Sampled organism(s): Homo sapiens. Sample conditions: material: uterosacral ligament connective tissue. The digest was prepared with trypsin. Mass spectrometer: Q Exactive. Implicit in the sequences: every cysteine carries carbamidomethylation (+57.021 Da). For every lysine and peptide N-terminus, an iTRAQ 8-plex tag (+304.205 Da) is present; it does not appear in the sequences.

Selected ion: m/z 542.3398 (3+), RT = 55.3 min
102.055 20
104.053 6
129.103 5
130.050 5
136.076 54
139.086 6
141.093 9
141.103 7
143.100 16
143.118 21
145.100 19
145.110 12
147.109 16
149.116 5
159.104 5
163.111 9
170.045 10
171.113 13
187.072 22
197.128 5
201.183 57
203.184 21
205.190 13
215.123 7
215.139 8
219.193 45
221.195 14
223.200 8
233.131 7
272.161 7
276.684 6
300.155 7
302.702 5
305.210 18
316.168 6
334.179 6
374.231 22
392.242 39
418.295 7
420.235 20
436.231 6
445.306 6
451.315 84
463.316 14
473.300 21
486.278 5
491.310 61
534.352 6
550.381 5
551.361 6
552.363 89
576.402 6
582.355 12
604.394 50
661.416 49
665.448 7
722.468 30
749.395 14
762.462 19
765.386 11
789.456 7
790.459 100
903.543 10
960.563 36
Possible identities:
#1 SVLGQ(deam)LGITK (prob. 0.99)
Modifications: deamidation on Q5 | Theoretical neutral mass: 1624.0021 Da | Precursor mass error: -2.8 ppm | Intensity explained: 59% | From protein: Alpha-1-antitrypsin (SERPINA1, P01009) | Position in protein: 325-334 | Taxon: Homo sapiens | Neutral mass: 1623.998 Da
Fragment ions:
- int LG-CO, 143.118
- int LG, 171.113
- int GQ(deam), 187.072
- int IT-H2O, 197.128
- int IT, 215.139
- int GIT, 272.161
- y2^2, 276.684
- int LGQ(deam), 300.155
- intact tag, 305.210
- b1, 392.242
- y1, 451.315
- a2, 463.316
- b2-H2O, 473.300
- b2, 491.310
- y2-H2O, 534.352
- y2, 552.363
- a3, 576.402
- b3, 604.394
- b4, 661.416
- y3, 665.448
- y4, 722.468
- a5, 762.462
- b5, 790.459
- b6, 903.543
- b7, 960.563